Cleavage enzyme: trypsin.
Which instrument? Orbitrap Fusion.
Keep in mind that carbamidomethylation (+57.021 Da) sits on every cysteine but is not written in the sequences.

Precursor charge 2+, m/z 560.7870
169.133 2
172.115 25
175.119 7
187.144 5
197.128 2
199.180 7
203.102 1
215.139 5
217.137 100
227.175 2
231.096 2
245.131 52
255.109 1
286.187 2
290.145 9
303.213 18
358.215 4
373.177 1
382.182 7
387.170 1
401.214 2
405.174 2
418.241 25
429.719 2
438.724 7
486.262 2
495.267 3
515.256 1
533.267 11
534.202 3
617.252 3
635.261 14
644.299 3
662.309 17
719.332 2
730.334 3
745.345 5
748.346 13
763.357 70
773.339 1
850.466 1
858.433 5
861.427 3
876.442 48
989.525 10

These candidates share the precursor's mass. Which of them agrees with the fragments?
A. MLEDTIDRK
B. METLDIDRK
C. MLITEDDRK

MLITEDDRK (C). A count of matched b and y ions gives 7 for A, 4 for B and 12 for C.

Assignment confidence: 99%
Interpreted peaks: 187.144 [internal-IT-CO] | 197.128 [internal-IT-H2O] | 199.180 [internal-LI-CO] | 203.102 [internal-TE-CO] | 215.139 [internal-IT] | 217.137 [a2] | 227.175 [internal-LI] | 231.096 [internal-TE] | 245.131 [b2] | 286.187 [y2-NH3] | 303.213 [y2] | 358.215 [b3] | 373.177 [y6-H2O++] | 382.182 [y6++] | 401.214 [y3-NH3] | 418.241 [y3] | 429.719 [y7-H2O++] | 438.724 [y7++] | 486.262 [y8-H2O++] | 495.267 [y8++] | 515.256 [y4-H2O] | 533.267 [y4] | 644.299 [y5-H2O] | 662.309 [y5] | 745.345 [y6-H2O] | 763.357 [y6] | 858.433 [y7-H2O] | 876.442 [y7] | 989.525 [y8]